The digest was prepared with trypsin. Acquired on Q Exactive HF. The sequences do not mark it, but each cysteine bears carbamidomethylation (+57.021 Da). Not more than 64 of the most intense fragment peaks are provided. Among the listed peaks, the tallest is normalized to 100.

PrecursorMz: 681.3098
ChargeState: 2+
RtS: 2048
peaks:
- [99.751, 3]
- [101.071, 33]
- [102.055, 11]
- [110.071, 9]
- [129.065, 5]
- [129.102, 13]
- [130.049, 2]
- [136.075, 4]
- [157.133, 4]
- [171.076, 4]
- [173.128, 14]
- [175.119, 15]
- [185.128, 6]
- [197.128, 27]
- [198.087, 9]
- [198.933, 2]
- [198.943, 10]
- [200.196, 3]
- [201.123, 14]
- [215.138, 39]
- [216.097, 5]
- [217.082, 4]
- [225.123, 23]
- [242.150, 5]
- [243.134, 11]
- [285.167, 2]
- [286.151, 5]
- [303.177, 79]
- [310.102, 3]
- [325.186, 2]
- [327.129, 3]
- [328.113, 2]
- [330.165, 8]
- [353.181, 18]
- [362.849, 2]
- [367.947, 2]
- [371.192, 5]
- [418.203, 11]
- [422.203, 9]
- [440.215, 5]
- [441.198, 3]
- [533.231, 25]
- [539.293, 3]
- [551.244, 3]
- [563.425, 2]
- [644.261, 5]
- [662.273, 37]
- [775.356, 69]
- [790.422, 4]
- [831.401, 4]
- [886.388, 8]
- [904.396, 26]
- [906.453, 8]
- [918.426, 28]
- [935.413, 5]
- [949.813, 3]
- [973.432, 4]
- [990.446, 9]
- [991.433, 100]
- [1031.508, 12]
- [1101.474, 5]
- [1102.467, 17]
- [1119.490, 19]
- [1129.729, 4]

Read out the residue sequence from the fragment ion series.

Precursor (2+) at m/z 681.3098: neutral mass 1360.605 Da.

Take water plus a proton (19.018) as the start and read the y series from the C-terminus:
y1 175.119: +156.101 = R
y2 303.177: +128.058 = Q
y3 418.203: +115.026 = D
y4 533.231: +115.028 = D
y5 662.273: +129.042 = E
y6 775.356: +113.083 = L/I
y7 904.396: +129.040 = a gap consistent with E
y8 991.433: +87.037 = S
y9 1119.490: +128.057 = Q
What is left from the last y ion to MH+: 242.12 = possibly E + L/I, or K + N (order not shown)

b-ion ladder, read starting at the N-terminus, from a single proton (1.007):
b2 243.134: +242.127 = possibly E + L/I, or K + N (order not shown)
b3 371.192: +128.058 = Q

Combined: {242.127}QS{129.040}LEDDQR. These steps give only the mass of each gap. L = Leu or Ile.

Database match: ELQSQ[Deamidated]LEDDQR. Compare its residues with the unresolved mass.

EL accounts for the 242.127 gap (calc. 242.127).
Q[Deamidated] accounts for the 129.040 gap (calc. 129.043).
The whole peptide comes to 1360.611 Da, against 1360.605 measured.

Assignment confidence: almost certain
Peak annotations:
- 101.071: Q immonium
- 102.055: a1
- 175.119: y1
- 198.087: QS-H2O internal
- 215.138: a2
- 216.097: QS internal
- 217.082: SQ[Deamidated] internal
- 225.123: b2-H2O
- 242.150: LQ internal
- 243.134: b2
- 285.167: y2-H2O
- 286.151: y2-NH3
- 303.177: y2
- 330.165: SQ[Deamidated]L internal
- 353.181: b3-H2O
- 371.192: b3
- 418.203: y3
- 440.215: b4-H2O
- 441.198: b4-NH3
- 533.231: y4
- 551.244: y9-H2O++
- 644.261: y5-H2O
- 662.273: y5
- 775.356: y6
- 886.388: y7-H2O
- 904.396: y7
- 991.433: y8
- 1101.474: y9-H2O
- 1102.467: y9-NH3
- 1119.490: y9